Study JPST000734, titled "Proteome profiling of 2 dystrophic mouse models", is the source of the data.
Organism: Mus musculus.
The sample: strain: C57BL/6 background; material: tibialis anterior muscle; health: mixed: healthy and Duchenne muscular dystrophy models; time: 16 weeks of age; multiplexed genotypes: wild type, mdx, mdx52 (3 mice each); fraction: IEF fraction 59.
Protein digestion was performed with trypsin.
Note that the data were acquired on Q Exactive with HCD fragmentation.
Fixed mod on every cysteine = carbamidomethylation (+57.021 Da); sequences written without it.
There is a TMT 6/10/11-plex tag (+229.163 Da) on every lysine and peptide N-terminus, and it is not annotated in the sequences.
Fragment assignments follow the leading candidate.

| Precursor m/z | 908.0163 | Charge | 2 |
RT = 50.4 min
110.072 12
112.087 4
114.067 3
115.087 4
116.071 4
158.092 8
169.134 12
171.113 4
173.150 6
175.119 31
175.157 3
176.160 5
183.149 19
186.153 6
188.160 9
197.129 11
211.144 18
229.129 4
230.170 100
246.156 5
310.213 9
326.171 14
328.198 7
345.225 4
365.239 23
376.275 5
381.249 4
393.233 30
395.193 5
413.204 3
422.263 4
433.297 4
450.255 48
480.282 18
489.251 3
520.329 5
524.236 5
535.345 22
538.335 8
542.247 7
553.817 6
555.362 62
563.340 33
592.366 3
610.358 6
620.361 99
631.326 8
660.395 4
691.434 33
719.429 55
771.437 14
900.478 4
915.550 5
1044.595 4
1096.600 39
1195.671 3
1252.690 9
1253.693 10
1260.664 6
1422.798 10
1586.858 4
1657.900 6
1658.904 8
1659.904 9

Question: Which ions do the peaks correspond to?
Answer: 175.119 is y1 +R; 246.156 is y2 +A; 345.225 is y3 +V; 555.362 is y5 +PI; 771.437 is y7 +SE; 900.478 is y8 +E; 1096.600 is y10 +PV; 1195.671 is y11 +V; 1252.690 is y12 +G; 1422.798 is y14 +GL; 393.233 is b1 +Y; 450.255 is b2 +G; 563.340 is b3 +L; 620.361 is b4 +G; 719.429 is b5 +V; 915.550 is b7 +PV; 1044.595 is b8 +E; 1260.664 is b10 +SE; 158.092 is y1-NH3; 229.129 is y2-NH3; 328.198 is y3-NH3; 538.335 is y5-NH3; 365.239 is a1; 422.263 is a2; 535.345 is a3; 592.366 is a4; 691.434 is a5; 169.134 is internal VP-CO; 171.113 is internal GL; 183.149 is internal PI-CO; 197.129 is internal VP; 211.144 is internal PI; 310.213 is internal PIV; 326.171 is internal PVE; 381.249 is internal PIVA; 413.204 is internal PVES; 542.247 is internal PVESE; 112.087 is immonium R-NH3; 230.170 is intact tag; 1253.693 is y12 iso1

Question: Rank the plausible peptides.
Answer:
  YGLGVPVESEPIVAR (confidence 0.99)

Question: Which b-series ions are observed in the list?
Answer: b1, b2, b3, b4, b5, b7, b8 and b10.

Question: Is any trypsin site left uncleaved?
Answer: None were missed.

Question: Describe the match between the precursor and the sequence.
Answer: theoretical_mz=908.0143; error=+2.2 ppm.